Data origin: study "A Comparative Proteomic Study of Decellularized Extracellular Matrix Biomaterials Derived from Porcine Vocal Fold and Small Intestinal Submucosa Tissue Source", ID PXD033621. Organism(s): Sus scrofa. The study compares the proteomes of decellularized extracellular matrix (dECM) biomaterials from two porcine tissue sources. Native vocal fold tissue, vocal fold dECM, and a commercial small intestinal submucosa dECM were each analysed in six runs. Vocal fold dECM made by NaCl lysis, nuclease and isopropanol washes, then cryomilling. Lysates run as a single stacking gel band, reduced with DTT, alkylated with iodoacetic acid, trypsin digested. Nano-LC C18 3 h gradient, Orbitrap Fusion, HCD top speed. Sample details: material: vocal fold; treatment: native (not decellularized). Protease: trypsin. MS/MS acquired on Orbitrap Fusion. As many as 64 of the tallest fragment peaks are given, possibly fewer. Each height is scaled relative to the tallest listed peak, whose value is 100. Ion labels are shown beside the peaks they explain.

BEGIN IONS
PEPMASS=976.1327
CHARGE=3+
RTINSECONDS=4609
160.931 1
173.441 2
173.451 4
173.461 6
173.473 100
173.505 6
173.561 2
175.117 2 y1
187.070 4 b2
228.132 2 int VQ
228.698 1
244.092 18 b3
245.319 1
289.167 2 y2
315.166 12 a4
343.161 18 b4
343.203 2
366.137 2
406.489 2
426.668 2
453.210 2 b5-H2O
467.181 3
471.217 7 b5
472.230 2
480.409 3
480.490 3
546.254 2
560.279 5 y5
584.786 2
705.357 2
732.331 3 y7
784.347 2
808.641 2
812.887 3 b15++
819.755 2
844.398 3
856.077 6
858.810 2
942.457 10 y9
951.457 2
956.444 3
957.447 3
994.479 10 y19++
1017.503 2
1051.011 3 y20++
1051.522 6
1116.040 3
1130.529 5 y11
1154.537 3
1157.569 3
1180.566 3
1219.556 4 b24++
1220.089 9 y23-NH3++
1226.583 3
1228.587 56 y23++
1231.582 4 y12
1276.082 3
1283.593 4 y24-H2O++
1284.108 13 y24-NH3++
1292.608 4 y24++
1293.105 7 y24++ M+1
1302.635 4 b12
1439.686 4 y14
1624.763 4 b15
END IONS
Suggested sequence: DAGVQPEEISYINAHATSTPLGDAAENR
Probability: 99%
Lower-ranked matches: none
Elemental formula: C123H192N36O47
Calculated monoisotopic mass: 2925.3741 Da
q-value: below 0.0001
Precursor neutral mass: 2925.376 Da
Residues whose order the peaks leave open: D1-A2, P6-E8, S10-I12, N13-A14, S18-T19, P20-L21, G22-D23, A25-E26